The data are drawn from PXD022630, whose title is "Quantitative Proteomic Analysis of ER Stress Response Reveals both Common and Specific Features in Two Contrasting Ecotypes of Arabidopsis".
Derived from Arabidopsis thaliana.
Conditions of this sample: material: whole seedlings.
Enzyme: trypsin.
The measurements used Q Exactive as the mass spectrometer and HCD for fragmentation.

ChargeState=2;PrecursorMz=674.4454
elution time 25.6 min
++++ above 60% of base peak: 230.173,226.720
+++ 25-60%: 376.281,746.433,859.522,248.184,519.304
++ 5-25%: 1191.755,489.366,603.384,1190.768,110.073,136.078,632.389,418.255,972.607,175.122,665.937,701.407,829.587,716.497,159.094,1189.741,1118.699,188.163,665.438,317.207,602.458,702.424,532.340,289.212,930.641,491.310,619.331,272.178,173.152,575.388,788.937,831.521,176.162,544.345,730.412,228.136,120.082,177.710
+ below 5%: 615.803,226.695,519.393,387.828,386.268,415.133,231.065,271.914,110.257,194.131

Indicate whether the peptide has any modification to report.
Yes. Modification entry: a TMT 6/10/11-plex tag on the N-terminus and a TMT 6/10/11-plex tag on K8.

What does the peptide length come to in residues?
8 amino acid residues.

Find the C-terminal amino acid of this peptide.
Lysine, K.

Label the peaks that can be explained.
{"whole tag": 230.173, "a1": 289.212, "b1": 317.207, "y1": 376.281, "b2": 418.255, "y2": 489.366, "a3": 491.310, "b3": 519.304, "y3": 602.458, "b4": 632.389, "prec-H2O 2+": 665.438, "prec-NH3 2+": 665.937, "y4": 716.497, "b5": 746.433, "y5": 829.587, "a6": 831.521, "b6": 859.522, "b7": 972.607}

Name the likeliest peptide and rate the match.
(tmt)-STTLNIIK(tmt) (near certain)

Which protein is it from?
Probable RNA 3'-terminal phosphate cyclase-like protein (At5g22100, Q9C578), residues 132 to 139 (other genes whose proteins hold it: 1).

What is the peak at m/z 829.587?
At m/z 829.587 the ion is y5, which denotes the last 5 residues (LNIIK), charge 1+.

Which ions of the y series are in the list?
y1, y2, y3, y4 and y5.